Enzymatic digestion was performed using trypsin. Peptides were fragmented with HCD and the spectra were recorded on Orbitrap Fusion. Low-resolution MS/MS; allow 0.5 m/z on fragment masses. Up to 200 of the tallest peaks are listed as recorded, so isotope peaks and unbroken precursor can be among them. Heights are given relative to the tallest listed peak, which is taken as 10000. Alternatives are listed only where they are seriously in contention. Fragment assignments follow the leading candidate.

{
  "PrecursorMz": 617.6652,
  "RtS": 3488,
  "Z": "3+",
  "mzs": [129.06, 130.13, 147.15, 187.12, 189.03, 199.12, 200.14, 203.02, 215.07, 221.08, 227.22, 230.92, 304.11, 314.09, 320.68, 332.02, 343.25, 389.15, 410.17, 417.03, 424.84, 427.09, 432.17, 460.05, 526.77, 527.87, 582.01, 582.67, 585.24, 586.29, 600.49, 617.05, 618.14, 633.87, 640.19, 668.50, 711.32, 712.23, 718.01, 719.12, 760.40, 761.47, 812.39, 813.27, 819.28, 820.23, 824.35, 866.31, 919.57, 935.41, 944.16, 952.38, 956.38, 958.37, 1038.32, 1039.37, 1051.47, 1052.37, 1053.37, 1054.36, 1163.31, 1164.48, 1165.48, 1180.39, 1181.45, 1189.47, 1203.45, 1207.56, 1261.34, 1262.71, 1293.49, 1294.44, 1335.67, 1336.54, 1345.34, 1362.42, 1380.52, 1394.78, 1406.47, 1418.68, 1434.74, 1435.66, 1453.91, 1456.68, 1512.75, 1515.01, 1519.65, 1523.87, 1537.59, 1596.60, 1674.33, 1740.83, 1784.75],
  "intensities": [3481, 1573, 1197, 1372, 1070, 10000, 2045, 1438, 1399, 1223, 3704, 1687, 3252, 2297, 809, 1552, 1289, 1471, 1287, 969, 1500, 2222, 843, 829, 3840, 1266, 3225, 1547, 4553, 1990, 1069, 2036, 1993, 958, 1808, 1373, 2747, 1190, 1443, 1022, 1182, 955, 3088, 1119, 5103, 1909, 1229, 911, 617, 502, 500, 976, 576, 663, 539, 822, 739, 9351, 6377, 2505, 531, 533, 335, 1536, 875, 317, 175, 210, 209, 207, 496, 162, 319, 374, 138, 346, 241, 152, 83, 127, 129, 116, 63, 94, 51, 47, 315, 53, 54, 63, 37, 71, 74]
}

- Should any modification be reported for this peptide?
  None.

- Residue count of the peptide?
  It has 16 residues.

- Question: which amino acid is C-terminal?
  It is arginine (R).

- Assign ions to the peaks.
  304.11: y2 +ER, 432.17: y3 +Q, 640.19: y5 +AH, 320.68: y5^2, 711.32: y6 +A, 824.35: y7 +I, 1052.37: y9 +PM, 526.77: y9^2, 1180.39: y10 +Q, 1293.49: y11 +L, 1394.78: y12 +T, 1523.87: y13 +E, 227.22: b2 +IL, 582.01: y10-H2O^2, 199.12: a2, 712.23: y6 isotope, 1053.37: y9 isotope, 1181.45: y10 isotope, 1294.44: y11 isotope

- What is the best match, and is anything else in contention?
  ILTETLQPMIAAHQER
P(correct): 0.99

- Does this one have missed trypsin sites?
  None.

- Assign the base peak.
  The ion a2 gives the peak at m/z 199.12; it corresponds to the first 2 residues (IL), charge 1+, minus CO.

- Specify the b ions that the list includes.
  b2.

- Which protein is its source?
  Tryptophan--tRNA ligase, cytoplasmic (Q32N79), residues 438 to 453.